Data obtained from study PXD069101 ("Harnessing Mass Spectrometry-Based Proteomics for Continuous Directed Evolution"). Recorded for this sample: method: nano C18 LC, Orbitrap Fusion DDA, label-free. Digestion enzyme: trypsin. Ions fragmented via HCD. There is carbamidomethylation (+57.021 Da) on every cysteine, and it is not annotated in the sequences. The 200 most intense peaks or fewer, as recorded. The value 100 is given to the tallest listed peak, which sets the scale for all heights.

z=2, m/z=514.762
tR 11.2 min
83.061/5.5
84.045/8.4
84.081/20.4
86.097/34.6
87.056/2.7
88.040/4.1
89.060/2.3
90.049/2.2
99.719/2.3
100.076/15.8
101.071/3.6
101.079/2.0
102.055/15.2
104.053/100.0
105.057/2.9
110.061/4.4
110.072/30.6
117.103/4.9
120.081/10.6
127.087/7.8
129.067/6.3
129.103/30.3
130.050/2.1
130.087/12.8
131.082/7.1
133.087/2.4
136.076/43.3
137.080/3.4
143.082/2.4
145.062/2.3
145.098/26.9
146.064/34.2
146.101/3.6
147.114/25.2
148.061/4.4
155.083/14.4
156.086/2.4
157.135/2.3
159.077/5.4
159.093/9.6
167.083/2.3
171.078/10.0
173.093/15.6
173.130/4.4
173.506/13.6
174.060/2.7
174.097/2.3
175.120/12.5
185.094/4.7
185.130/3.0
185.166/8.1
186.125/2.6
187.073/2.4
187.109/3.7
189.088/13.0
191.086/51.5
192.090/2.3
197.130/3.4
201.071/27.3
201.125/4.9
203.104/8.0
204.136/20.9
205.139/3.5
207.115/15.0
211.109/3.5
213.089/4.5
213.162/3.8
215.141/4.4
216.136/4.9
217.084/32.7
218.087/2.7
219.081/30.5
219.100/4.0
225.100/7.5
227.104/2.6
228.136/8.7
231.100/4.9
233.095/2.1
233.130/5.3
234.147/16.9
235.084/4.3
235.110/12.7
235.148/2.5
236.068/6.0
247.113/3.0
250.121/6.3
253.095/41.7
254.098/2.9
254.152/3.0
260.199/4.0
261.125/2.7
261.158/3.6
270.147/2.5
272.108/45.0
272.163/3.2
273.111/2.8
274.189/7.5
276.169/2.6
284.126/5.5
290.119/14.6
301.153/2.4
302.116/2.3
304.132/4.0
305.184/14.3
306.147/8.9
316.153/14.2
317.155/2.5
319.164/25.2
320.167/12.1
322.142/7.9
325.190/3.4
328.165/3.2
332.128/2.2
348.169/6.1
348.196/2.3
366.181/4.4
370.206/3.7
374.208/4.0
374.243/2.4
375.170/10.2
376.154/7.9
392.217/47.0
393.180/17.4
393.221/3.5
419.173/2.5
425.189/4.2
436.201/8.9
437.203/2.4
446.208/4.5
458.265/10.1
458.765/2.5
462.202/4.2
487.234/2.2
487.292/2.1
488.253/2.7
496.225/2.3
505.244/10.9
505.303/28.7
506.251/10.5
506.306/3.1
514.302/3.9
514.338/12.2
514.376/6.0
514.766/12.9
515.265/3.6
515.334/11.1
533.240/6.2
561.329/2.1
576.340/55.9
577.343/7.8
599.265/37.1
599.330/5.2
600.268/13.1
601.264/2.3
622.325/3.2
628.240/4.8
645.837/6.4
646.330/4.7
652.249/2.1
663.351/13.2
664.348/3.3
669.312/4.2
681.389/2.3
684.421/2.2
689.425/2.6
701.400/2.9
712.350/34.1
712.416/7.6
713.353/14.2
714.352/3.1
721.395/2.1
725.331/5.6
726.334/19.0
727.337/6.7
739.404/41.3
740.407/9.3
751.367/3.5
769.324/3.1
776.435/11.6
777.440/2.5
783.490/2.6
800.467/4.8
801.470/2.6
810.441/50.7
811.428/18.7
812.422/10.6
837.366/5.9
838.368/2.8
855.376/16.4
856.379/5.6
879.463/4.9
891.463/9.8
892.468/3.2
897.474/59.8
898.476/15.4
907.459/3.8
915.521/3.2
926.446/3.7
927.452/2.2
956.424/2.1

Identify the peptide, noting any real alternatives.
MSAYAISASK
Chance of being right: 0.99
Runners-up: -

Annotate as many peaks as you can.
y1 = 147.114, y2 = 234.147, y3 = 305.184, y4 = 392.217, y5 = 505.303, y6 = 576.340, y7 = 739.404, y7^2+ = 370.206, y8 = 810.441, y9 = 897.474, b2 = 219.081, b3 = 290.119, y1-18 = 129.103, y1-17 = 130.087, y2-18 = 216.136, y4-18 = 374.208, y5-18 = 487.292, y7-18 = 721.395, y9-18 = 879.463, b2-18 = 201.071, b3-18 = 272.108, a2 = 191.086, parent^2+ = 514.766, int(SA-28) = 131.082, int(AI-28) = 157.135, int(SA) = 159.077, int(IS-28) = 173.130, int(AI) = 185.130, int(IS) = 201.125, int(AY-28) = 207.115, int(AY) = 235.110, int(AIS-18) = 254.152, int(AIS) = 272.163, int(SAY-18) = 304.132, int(AYA) = 306.147, int(SAY) = 322.142, int(YAI) = 348.196, int(SAYA) = 393.180, imm K-17 = 84.081, imm L/I = 86.097, imm M = 104.053, imm Y = 136.076, imm M 13C = 105.057, imm Y 13C = 137.080, a2 13C = 192.090, y2 13C = 235.148, b3-18 13C = 273.111, y4 13C = 393.221, y5 13C = 506.306, parent^2+ 13C = 515.265, y6 13C = 577.343, y7 13C = 740.407, y9 13C = 898.476
Looks chimeric with: DHPYDPEKDSVLK (3+), giving b2 = 253.095, y2 = 260.199, y5 = 561.329, b5 = 628.240, y6 = 689.425, y8 = 915.521